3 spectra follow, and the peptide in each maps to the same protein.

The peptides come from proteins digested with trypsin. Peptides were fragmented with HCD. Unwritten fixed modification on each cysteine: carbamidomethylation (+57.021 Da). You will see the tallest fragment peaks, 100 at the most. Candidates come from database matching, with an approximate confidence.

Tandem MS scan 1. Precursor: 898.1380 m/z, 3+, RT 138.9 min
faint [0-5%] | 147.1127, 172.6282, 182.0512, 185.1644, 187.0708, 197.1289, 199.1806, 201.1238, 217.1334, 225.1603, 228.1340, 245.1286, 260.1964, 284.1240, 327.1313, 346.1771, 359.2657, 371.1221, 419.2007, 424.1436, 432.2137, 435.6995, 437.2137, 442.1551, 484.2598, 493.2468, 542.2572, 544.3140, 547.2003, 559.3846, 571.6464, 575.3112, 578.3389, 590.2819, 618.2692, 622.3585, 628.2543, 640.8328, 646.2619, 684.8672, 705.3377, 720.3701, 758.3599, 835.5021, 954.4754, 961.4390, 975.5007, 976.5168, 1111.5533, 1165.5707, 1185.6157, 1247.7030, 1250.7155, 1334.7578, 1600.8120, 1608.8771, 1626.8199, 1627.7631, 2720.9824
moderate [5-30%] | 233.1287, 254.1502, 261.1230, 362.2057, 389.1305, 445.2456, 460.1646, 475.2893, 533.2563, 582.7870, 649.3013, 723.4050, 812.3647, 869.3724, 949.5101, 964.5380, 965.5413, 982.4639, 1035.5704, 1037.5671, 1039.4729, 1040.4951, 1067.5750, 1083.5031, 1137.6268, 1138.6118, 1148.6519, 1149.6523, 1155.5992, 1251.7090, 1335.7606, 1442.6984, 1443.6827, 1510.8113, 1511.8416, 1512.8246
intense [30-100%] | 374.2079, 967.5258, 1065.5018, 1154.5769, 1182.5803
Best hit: RFDTEYGLTVPYLAVPFTFLNTK (0.99)
Marked peaks: 147.1127 (y1 +K); 362.2057 (y3 +NT); 475.2893 (y4 +L); 622.3585 (y5 +F); 723.4050 (y6 +T); 967.5258 (y8 +PF); 484.2598 (y8²⁺); 1137.6268 (y10 +AV); 1250.7155 (y11 +L); 1510.8113 (y13 +PY); 419.2007 (b3 +RFD); 649.3013 (b5 +TE); 812.3647 (b6 +Y); 869.3724 (b7 +G); 982.4639 (b8 +L); 1083.5031 (b9 +T); 542.2572 (b9²⁺); 1182.5803 (b10 +V); 1442.6984 (b12 +PY); 1626.8199 (b14 +LA); 949.5101 (y8-H2O); 1065.5018 (b9-H2O); 533.2563 (b9-H2O²⁺); 1165.5707 (b10-NH3); 582.7870 (b10-H2O²⁺); 976.5168 (b17-H2O²⁺); 954.4754 (a8); 197.1289 (internal VP); 201.1238 (internal TV); 217.1334 (internal PF-CO); 228.1340 (internal LN); 233.1287 (internal PY-CO); 245.1286 (internal PF); 261.1230 (internal PY); 346.1771 (internal PFT); 374.2079 (internal PYL); 445.2456 (internal PYLA); 493.2468 (internal PFTF); 544.3140 (internal PYLAV); 720.3701 (internal PFTFLN); 1251.7090 (y11+i)

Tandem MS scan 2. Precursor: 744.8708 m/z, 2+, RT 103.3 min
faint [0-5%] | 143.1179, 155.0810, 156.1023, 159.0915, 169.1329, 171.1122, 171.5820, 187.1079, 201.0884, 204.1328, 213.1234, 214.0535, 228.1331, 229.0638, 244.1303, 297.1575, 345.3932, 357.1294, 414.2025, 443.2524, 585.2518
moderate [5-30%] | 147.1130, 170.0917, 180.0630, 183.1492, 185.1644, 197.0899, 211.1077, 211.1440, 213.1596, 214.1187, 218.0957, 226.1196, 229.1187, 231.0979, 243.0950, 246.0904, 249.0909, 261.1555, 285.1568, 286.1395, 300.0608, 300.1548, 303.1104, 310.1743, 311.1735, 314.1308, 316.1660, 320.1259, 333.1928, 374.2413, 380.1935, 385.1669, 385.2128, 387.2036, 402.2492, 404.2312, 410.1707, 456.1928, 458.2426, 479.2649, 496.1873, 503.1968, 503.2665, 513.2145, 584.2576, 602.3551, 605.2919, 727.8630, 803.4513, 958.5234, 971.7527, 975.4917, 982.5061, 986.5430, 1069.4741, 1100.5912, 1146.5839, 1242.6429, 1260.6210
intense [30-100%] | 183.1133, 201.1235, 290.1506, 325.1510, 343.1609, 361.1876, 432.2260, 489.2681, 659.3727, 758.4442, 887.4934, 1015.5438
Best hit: EVNMGAEVGIDLNK (0.99)
Marked peaks: 147.1130 (y1 +K); 261.1555 (y2 +N); 374.2413 (y3 +L); 489.2681 (y4 +D); 602.3551 (y5 +I); 659.3727 (y6 +G); 758.4442 (y7 +V); 887.4934 (y8 +E); 958.5234 (y9 +A); 1015.5438 (y10 +G); 1146.5839 (y11 +M); 1260.6210 (y12 +N); 229.1187 (b2 +EV); 343.1609 (b3 +N); 244.1303 (y2-NH3); 211.1077 (b2-H2O); 325.1510 (b3-H2O); 456.1928 (b4-H2O); 513.2145 (b5-H2O); 584.2576 (b6-H2O); 201.1235 (a2); 143.1179 (internal GI-CO); 171.1122 (internal GI); 201.0884 (internal AE); 214.1187 (internal VN); 218.0957 (internal NM-CO); 228.1331 (internal LN); 246.0904 (internal NM); 286.1395 (internal EVG); 300.1548 (internal AEV); 303.1104 (internal NMG)

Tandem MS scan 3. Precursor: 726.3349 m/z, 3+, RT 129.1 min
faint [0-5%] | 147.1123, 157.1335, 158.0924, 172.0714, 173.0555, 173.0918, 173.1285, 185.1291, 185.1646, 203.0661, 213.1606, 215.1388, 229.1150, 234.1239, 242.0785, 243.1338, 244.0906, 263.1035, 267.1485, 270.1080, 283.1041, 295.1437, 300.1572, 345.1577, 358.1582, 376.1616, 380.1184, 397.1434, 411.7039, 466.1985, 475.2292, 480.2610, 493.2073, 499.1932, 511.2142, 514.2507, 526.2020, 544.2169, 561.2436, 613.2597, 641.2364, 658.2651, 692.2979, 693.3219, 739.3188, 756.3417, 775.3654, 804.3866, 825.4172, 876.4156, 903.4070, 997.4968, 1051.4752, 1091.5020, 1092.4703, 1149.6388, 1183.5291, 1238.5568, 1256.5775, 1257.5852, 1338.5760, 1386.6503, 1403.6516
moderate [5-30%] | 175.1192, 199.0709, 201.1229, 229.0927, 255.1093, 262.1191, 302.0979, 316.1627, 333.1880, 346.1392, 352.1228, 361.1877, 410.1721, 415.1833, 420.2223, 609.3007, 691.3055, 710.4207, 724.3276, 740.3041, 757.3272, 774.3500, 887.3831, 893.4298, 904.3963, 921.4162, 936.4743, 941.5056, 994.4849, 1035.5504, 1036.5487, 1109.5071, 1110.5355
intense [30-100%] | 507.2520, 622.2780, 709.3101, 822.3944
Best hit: GNGANFNVFFDTALSDSSSAR (0.99)
Marked peaks: 175.1192 (y1 +R); 333.1880 (y3 +SA); 420.2223 (y4 +S); 507.2520 (y5 +S); 622.2780 (y6 +D); 709.3101 (y7 +S); 822.3944 (y8 +L); 411.7039 (y8²⁺); 893.4298 (y9 +A); 994.4849 (y10 +T); 1109.5071 (y11 +D); 1256.5775 (y12 +F); 1403.6516 (y13 +F); 172.0714 (b2 +GN); 229.0927 (b3 +G); 561.2436 (b6 +ANF); 774.3500 (b8 +NV); 921.4162 (b9 +F); 1183.5291 (b11 +FD); 158.0924 (y1-NH3); 316.1627 (y3-NH3); 691.3055 (y7-H2O); 804.3866 (y8-H2O); 876.4156 (y9-NH3); 1091.5020 (y11-H2O); 1092.4703 (y11-NH3); 1238.5568 (y12-H2O); 693.3219 (y13-H2O²⁺); 283.1041 (b4-NH3); 397.1434 (b5-NH3); 544.2169 (b6-NH3); 658.2651 (b7-NH3); 756.3417 (b8-H2O); 757.3272 (b8-NH3); 903.4070 (b9-H2O); 904.3963 (b9-NH3); 1051.4752 (b10-NH3); 1338.5760 (b13-NH3); 157.1335 (internal AL-CO); 173.0918 (internal TA); 173.1285 (internal LS-CO); 185.1291 (internal AL); 201.1229 (internal LS); 203.0661 (internal SD); 234.1239 (internal NF-CO); 262.1191 (internal NF); 263.1035 (internal FD); 267.1485 (internal FF-CO); 295.1437 (internal FF); 361.1877 (internal FNV); 376.1616 (internal NFN); 410.1721 (internal FFD); 475.2292 (internal NFNV); 1257.5852 (y12+i)
Likely co-fragmented peptide: DGEIVIVDEFTGR [z=2] - 173.0555 (b2); 302.0979 (b3); 415.1833 (b4); 514.2507 (b5); 609.3007 (y5); 724.3276 (y6); 936.4743 (y8); 1035.5504 (y9)

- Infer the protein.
  Transporter (B9G79_10295, A0A1Z3N8Y2, Bdellovibrio bacteriovorus).

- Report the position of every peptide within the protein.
  GNGANFNVFFDTALSDSSSAR (48-68), RFDTEYGLTVPYLAVPFTFLNTK (126-148), EVNMGAEVGIDLNK (170-183).

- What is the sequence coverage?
  Together they cover 58 out of 204 residues (28%).